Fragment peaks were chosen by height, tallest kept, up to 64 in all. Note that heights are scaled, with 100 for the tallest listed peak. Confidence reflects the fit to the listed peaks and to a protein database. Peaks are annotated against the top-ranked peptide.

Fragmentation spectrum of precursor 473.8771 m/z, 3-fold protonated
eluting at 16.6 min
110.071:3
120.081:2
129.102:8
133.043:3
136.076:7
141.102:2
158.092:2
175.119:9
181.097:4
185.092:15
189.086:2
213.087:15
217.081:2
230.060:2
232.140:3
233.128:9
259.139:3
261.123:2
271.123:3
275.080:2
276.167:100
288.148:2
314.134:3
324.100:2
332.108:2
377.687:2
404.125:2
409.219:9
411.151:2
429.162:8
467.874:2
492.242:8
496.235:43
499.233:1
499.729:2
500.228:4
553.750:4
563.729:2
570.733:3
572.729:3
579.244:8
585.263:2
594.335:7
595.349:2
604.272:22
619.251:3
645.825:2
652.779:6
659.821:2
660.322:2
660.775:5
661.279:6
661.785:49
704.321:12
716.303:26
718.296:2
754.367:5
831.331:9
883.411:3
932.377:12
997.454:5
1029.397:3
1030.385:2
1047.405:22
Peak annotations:
| m/z | ion |
|---|---|
| 158.09 | y1-NH3 |
| 175.12 | y1 |
| 185.09 | a2 |
| 189.09 | internal-DT-CO |
| 213.09 | b2 |
| 217.08 | internal-DT |
| 259.14 | y2-NH3 |
| 276.17 | y2 |
| 288.15 | internal-MR |
| 314.13 | b3 |
| 332.11 | internal-DTD |
| 411.15 | b4-H2O |
| 429.16 | b4 |
| 467.87 | parent-H2O(3+) |
| 492.24 | y4 |
| 496.24 | y8(2+) |
| 500.23 | internal-DMRP |
| 553.75 | y9(2+) |
| 563.73 | b10-H2O(2+) |
| 572.73 | b10(2+) |
| 604.27 | y10(2+) |
| 652.78 | y11-H2O(2+) |
| 661.79 | y11(2+) |
| 704.32 | y6 |
| 716.30 | b6 |
First choice: PDTDMRPDTDTR
Match confidence: 0.99
Modifications: none
Formula: C55H90N18O24S
Theoretical neutral mass: 1418.6096 Da
Precursor error: -0.1 ppm
Matched intensity: 67%
Neutral mass: 1418.609 Da
Residues whose order the peaks leave open: M5-R6, P7-D8, T9-D10

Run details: The sample: run type: standard. MS2 fragmentation method: HCD. Sample: chemically synthesised peptides.